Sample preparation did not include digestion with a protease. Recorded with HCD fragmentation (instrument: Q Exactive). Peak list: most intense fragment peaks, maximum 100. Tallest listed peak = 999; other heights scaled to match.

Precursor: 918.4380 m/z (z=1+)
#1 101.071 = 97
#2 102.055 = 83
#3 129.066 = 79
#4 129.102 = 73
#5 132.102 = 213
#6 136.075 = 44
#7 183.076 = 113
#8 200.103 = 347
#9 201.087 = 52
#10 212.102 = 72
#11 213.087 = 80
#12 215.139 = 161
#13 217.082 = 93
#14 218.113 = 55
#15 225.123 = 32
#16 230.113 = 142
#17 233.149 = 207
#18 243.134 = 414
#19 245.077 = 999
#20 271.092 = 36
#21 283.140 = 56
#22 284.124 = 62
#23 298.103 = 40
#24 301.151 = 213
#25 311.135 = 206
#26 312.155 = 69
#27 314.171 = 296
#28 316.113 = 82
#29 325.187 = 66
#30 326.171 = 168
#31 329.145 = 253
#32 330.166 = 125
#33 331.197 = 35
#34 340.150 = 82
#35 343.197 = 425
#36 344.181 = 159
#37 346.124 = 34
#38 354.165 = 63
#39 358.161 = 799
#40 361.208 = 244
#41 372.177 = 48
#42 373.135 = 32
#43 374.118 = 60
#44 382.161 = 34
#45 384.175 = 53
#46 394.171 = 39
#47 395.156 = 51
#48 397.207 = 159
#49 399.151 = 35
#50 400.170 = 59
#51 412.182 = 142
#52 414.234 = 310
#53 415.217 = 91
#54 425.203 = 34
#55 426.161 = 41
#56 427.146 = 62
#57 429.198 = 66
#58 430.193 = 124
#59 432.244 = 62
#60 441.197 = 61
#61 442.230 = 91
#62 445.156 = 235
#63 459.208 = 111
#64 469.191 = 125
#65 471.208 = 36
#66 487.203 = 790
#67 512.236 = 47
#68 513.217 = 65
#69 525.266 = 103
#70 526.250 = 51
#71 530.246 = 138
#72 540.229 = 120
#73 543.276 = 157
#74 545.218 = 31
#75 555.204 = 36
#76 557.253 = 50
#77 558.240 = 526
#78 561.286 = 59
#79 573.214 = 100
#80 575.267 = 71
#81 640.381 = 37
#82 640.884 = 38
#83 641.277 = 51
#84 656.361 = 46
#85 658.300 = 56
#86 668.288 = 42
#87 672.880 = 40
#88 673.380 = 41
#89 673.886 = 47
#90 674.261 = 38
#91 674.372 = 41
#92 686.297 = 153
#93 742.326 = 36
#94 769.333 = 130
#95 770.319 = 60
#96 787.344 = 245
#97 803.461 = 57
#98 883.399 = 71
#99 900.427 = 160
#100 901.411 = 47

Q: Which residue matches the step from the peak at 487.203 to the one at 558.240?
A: The gap amounts to 71.037; the matching residue is alanine (A) at residue mass 71.037.

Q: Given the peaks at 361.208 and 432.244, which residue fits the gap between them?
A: Subtraction gives 71.036, which matches the residue mass of alanine (A) (71.037).

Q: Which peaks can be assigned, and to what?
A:
101.071  imm. Q
102.055  imm. E
132.102  y1
183.076  int. EA-H2O
200.103  int. AQ
201.087  int. EA
212.102  int. QT-H2O
215.139  y2-H2O
217.082  a2
225.123  int. EI-H2O
230.113  int. QT
233.149  y2
243.134  int. EI
245.077  b2
283.140  int. AQT-H2O
301.151  int. AQT
311.135  int. EAQ-H2O
314.171  int. IEA
329.145  int. EAQ
330.166  a3
343.197  y3-H2O
354.165  int. EIE-H2O
358.161  b3
361.208  y3
372.177  int. EIE
414.234  y4-H2O
415.217  y4-NH3
430.193  int. EAQT
432.244  y4
442.230  int. IEAQ
459.208  a4
469.191  b4-H2O
487.203  b4
530.246  a5
540.229  b5-H2O
543.276  y5-H2O
558.240  b5
561.286  y5
656.361  y6-H2O
658.300  a6
668.288  b6-H2O
674.372  y6
686.297  b6
769.333  b7-H2O
770.319  b7-NH3
787.344  b7
900.427  parent-H2O
901.411  parent-NH3

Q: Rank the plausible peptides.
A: DEIEAQTL
Confidence in the match: near certain

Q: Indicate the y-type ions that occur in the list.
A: y1, y2, y3, y4, y5 and y6.

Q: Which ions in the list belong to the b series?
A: b2, b3, b4, b5, b6 and b7.